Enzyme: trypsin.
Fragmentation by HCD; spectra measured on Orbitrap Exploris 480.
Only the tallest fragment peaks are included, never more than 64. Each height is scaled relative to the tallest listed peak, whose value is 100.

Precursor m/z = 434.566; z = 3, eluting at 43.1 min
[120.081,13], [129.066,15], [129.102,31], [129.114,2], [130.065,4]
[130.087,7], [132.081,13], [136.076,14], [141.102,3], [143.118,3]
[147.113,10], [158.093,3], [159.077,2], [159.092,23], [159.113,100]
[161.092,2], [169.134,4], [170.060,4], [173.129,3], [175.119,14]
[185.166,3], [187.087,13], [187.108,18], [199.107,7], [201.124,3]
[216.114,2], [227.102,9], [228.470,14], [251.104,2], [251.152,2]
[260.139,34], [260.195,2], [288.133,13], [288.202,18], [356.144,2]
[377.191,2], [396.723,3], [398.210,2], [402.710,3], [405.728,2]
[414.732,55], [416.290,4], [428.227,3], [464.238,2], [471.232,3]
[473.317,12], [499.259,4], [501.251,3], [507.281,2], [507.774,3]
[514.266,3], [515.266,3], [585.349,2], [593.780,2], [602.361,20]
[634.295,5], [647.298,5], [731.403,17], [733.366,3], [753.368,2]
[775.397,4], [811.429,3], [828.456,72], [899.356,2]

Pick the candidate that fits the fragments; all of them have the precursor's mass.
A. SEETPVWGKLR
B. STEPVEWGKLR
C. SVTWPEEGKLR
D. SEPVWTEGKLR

Option C: SVTWPEEGKLR.

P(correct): 99%
Ion assignments:
- 159.113: a2
- 828.456: y7
- 414.732: y7++
- 260.139: int(TW-CO)
- 159.092: immonium W
- 602.361: y5
- 187.108: b2
- 288.202: y2
- 731.403: y6
- 175.119: y1
- 288.133: int(TW)
- 473.317: y4
- 227.102: int(PE)
- 199.107: int(PE-CO)
- 499.259: y8-NH3++
- 811.429: y7-NH3
- 507.774: y8++
- 158.093: y1-NH3
- 201.124: int(VT)
- 173.129: int(VT-CO)
- 356.144: int(PEE)
- 405.728: y7-H2O++
- 129.114: immonium R